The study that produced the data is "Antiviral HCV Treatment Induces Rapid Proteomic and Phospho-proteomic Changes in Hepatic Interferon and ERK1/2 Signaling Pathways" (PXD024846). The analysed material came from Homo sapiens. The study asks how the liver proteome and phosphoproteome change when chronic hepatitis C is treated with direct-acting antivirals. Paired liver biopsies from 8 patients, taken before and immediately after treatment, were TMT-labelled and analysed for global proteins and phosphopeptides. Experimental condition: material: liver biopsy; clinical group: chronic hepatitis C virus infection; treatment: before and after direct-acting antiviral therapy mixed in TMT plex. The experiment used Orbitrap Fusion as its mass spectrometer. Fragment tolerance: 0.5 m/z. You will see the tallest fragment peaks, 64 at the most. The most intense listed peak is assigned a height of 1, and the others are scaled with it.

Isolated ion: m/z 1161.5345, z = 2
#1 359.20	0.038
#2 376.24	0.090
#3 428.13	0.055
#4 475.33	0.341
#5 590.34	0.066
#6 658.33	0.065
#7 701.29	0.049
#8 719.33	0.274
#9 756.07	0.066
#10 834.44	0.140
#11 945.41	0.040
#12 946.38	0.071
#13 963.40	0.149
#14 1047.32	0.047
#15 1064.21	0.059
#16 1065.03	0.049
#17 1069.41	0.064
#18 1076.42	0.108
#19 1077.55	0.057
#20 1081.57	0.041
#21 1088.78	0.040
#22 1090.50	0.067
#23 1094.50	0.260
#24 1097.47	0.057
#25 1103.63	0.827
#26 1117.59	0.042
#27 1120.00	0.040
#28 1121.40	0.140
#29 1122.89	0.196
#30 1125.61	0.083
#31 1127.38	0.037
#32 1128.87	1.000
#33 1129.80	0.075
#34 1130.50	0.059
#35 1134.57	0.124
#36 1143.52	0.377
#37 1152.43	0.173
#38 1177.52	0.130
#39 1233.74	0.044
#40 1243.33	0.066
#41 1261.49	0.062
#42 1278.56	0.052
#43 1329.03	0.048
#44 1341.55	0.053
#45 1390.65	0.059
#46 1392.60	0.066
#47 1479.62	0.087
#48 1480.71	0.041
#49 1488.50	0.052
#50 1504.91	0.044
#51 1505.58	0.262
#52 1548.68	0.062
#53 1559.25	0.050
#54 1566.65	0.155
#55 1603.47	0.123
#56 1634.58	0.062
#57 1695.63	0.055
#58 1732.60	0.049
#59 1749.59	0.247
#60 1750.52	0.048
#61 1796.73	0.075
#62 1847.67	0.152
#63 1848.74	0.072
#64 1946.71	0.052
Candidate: [+229.1629]-ES[+79.9663]TESSNTTIEDEDVK[+229.1629] (prob. 0.85) or [+229.1629]-EST[+79.9663]ESSNTTIEDEDVK[+229.1629] (prob. 0.10)
Mods: a TMT 6/10/11-plex tag on the N-terminus, phosphorylation on S2 and a TMT 6/10/11-plex tag on K16
Backbone bonds with an ion: 14 of 15
From protein: Calcium/calmodulin-dependent protein kinase type II subunit delta (CAMK2D, Q13557)
Location: 329-344
Precursor neutral mass: 2321.054 Da
Annotated peaks for the leading candidate: 376.24 y1 +K[+229.1629]; 475.33 y2 +V; 590.34 y3 +D; 719.33 y4 +E; 834.44 y5 +D; 963.40 y6 +E; 1076.42 y7 +I; 1177.52 y8 +T; 1278.56 y9 +T; 1392.60 y10 +N; 1479.62 y11 +S; 1566.65 y12 +S; 1695.63 y13 +E; 1796.73 y14 +T; 756.07 b4; 1488.50 b11; 1603.47 b12 +D; 1732.60 b13 +E; 1847.67 b14 +D; 701.29 y4-H2O; 945.41 y6-H2O; 1548.68 y12-H2O; 428.13 b2-H3PO4; 658.33 b4-H3PO4; 1047.32 b8-H3PO4; 1127.38 b8-H2O; 1261.49 b10-H3PO4; 1341.55 b10-H2O; 1390.65 b11-H3PO4; 1505.58 b12-H3PO4; 1634.58 b13-H3PO4; 1749.59 b14-H3PO4; 1848.74 b15-H3PO4; 1152.43 precursor-H2O++; 1077.55 y7 iso1; 1480.71 y11 iso1; 1750.52 b14-H3PO4 iso1